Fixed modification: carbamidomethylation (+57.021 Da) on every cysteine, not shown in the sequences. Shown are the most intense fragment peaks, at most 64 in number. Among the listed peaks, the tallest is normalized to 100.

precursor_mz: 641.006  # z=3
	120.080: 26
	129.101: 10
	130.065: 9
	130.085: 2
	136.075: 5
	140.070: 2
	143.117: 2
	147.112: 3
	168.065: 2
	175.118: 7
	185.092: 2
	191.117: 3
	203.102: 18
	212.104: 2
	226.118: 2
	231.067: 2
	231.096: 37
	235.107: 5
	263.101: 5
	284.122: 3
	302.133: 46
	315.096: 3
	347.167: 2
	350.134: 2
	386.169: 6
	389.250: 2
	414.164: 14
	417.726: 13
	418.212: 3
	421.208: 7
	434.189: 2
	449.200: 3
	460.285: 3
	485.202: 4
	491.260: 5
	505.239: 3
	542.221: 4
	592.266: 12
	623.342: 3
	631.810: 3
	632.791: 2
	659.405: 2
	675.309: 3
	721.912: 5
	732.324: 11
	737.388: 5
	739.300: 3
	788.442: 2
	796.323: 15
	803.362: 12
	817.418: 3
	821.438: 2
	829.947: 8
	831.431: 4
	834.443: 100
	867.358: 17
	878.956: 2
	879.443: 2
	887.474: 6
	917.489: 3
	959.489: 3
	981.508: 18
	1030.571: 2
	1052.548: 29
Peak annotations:
ion	m/z
imm F	120.080
y1-H2O	129.101
y15++	829.947
a2	235.107
b2	263.101
y13++	721.912
y1	147.112
y8	917.489
y6	659.405
y7	788.442
y9	1030.571
b3	350.134
y15-NH3++	821.438
y1-NH3	130.085
Possible sequences:
- FDSEGLNKLEEIEAAKK | highly likely, 90%
PTMs: none
Theoretical neutral mass: 1919.9840 Da
Share of listed intensity explained: 14%
Bonds covered: 8 of 16
Measured neutral mass: 1919.996 Da
Residues whose order the peaks leave open: F1-D2, G5-K8, I12-K16

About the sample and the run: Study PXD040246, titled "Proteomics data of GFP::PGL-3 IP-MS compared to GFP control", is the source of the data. Species: Caenorhabditis elegans. Sample conditions: material: embryos; treatment: heat stress (26 °C); extract: GFP-Trap immunoprecipitation. Proteolytic enzyme: trypsin. Acquisition details: instrument Orbitrap Exploris 480, fragmentation HCD.